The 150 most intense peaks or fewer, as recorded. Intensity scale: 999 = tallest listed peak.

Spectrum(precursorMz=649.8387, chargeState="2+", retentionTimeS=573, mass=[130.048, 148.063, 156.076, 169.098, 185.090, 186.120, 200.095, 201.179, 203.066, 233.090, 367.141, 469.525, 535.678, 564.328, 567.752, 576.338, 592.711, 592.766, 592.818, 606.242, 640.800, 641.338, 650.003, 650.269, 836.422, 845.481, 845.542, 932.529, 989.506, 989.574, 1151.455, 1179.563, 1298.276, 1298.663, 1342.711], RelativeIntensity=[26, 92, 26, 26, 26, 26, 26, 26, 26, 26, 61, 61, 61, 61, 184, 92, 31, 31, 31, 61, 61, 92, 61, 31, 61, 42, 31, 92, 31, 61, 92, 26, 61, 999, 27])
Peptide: DGHGSGIVIATGSK (0.90)
Monoisotopic mass: 1297.6626 Da | Backbone bonds with an ion: 4 of 13 | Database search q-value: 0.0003 | Neutral mass: 1297.663 Da | Residues whose order the peaks leave open: D1-H3, S5-V8, A10-K14
Peak identities:
- 576.338: y6
- 932.529: y10
- 989.574: y11 +G
- 367.141: b4
- 836.422: b9
- 641.338: p-NH3^2+

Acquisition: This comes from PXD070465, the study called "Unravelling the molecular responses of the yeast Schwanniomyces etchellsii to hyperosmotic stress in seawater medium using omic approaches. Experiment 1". Sample details: organism: Schwanniomyces etchellsii; strain: CECT 11406; material: yeast cells. The peptides come from proteins digested with trypsin. Measurements were performed with TripleTOF 6600+ as the instrument.